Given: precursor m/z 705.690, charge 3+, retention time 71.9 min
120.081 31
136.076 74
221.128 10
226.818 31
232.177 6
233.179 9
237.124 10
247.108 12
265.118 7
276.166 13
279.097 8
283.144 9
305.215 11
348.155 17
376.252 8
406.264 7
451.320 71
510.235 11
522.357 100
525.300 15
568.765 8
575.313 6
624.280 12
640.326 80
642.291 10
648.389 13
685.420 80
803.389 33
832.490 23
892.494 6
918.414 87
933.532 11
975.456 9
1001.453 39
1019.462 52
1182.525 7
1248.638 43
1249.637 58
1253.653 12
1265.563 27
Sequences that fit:
1. [TMTpro]-GYDYDTYTFYAK[TMTpro] (confident)
Modifications: a TMTpro tag on the N-terminus and a TMTpro tag on K12 | Calculated monoisotopic mass: 2114.0494 Da | Explained intensity: 72% | Cleavages seen: 10 of 11 | Measured neutral mass: 2114.048 Da | Residues whose order the peaks leave open: G1-Y2
Ion assignments: imm F 120.081, imm Y 136.076, internal TY-CO 237.124, internal TY-H2O 247.108, internal TY 265.118, internal YD 279.097, intact tag 305.215, y1 451.320, y2 522.357, b2 525.300, b3 640.326, y3 685.420, b4 803.389, y4 832.490, b5 918.414, y5 933.532, b6-H2O 1001.453, b6 1019.462, b7 1182.525, b8-H2O 1265.563

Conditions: Enzymatic digestion was performed using trypsin. MS instrument: Orbitrap Fusion Lumos.